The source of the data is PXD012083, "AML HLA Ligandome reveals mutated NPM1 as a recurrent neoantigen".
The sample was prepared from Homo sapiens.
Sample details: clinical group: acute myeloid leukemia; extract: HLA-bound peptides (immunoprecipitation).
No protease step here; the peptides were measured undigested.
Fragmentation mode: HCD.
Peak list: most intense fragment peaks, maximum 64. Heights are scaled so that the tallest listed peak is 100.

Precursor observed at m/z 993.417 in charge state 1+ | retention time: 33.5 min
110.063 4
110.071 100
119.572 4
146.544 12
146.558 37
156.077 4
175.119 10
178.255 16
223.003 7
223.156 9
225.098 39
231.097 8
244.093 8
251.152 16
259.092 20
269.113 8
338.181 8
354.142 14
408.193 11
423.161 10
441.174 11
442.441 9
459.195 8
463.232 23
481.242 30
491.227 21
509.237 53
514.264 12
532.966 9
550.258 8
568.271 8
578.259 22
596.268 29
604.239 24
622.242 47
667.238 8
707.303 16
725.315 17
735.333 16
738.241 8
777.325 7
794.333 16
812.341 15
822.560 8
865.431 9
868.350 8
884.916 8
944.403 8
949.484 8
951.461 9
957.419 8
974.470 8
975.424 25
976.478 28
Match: EEIHSESY, near certain
Elemental formula: C42H60N10O18 | Calculated monoisotopic mass: 992.4087 Da | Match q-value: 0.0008 | From protein: Biorientation of chromosomes in cell division protein 1-like 1 (BOD1L1, Q8NFC6) | Location: 2726-2733 | Precursor neutral mass: 992.410 Da
Fragment assignments: {"imm. H": 110.071, "b_4+": 509.237, "y_5+": 622.242, "internal HS": 225.098, "a_4+": 481.242, "b_5+": 596.268, "y_5-H2O+": 604.239, "b_5-H2O+": 578.259, "b_4-H2O+": 491.227, "b_2+": 259.092, "b_6+": 725.315, "b_6-H2O+": 707.303, "y_6+": 735.333, "b_7-H2O+": 794.333, "internal IH": 251.152, "b_7+": 812.341, "internal HSE": 354.142, "internal HSES": 441.174, "internal IH-CO": 223.156, "y_2+": 269.113, "internal IHS": 338.181, "a_5+": 568.271, "a_2+": 231.097}